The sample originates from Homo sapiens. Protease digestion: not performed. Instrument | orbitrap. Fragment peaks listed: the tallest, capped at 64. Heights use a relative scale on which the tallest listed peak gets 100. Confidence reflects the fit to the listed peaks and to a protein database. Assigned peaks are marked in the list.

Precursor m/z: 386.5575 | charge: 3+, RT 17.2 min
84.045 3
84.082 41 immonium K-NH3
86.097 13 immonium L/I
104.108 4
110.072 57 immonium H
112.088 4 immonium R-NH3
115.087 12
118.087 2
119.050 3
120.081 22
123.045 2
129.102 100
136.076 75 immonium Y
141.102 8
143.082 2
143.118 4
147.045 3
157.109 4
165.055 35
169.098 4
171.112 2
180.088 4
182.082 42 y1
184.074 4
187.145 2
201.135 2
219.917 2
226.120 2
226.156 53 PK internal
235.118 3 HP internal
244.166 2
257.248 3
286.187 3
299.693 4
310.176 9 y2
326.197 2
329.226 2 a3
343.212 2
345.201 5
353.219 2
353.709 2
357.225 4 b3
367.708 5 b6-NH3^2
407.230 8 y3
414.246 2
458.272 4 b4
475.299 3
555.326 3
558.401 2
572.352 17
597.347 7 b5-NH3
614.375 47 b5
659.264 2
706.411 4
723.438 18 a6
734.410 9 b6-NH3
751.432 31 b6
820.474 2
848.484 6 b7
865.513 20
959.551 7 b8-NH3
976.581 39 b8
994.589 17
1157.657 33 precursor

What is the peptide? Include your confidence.
  RSLTRHPKY 99%